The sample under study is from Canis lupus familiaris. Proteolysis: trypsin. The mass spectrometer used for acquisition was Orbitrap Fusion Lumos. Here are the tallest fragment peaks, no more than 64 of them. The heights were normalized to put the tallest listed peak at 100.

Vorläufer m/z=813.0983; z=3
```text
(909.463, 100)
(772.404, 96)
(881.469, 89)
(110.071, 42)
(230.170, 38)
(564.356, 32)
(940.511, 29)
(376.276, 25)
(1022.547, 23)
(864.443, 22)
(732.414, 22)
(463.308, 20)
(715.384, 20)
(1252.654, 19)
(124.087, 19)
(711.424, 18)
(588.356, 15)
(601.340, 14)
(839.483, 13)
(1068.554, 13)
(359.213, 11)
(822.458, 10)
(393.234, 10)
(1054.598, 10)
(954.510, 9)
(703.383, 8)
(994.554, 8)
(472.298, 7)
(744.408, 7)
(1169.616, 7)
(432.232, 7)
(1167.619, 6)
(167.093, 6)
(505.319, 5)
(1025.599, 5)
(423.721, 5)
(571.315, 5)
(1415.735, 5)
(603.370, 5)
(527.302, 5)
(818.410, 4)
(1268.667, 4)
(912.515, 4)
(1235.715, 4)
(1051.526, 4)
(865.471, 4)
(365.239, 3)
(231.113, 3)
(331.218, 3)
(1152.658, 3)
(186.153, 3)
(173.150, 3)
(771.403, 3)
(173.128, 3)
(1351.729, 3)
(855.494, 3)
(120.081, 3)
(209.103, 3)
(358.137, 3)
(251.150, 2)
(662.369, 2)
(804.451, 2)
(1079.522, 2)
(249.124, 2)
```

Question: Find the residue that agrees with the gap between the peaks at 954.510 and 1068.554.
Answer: Observed difference: 114.044. Matching residue: asparagine (N). Residue mass: 114.043.

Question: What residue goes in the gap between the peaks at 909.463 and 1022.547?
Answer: The gap is 113.084, which matches leucine or isoleucine (L/I), residue mass 113.084.

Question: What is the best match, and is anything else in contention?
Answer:
1. [TMT6plex]-EIENGHIFTVNDQFTSK[TMT6plex], 0.99

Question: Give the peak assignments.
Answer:
m/z 110.071: H immonium
m/z 120.081: F immonium
m/z 230.170: whole tag
m/z 231.113: FT-H2O internal
m/z 249.124: FT internal
m/z 251.150: HI internal
m/z 331.218: a1
m/z 358.137: NDQ internal
m/z 359.213: b1
m/z 376.276: y1
m/z 463.308: y2
m/z 472.298: b2
m/z 564.356: y3
m/z 601.340: b3
m/z 711.424: y4
m/z 715.384: b4
m/z 744.408: a5
m/z 772.404: b5
m/z 822.458: y5-NH3
m/z 839.483: y5
m/z 881.469: a6
m/z 909.463: b6
m/z 954.510: y6
m/z 994.554: a7
m/z 1022.547: b7
m/z 1051.526: y7-NH3
m/z 1068.554: y7
m/z 1167.619: y8
m/z 1169.616: b8
m/z 1252.654: b9-H2O
m/z 1268.667: y9
m/z 1351.729: b10-H2O
m/z 1415.735: y10

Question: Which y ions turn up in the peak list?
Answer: y1, y2, y3, y4, y5, y6, y7, y8, y9 and y10.

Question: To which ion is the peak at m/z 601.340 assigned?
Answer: For m/z 601.340, the assignment is b3: the first 3 residues (EIE), charge 1+.

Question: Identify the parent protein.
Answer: Cullin 3 (CUL3, A0A8C0SYN5), residues 652 to 668.

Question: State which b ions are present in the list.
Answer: b1, b2, b3, b4, b5, b6, b7 and b8.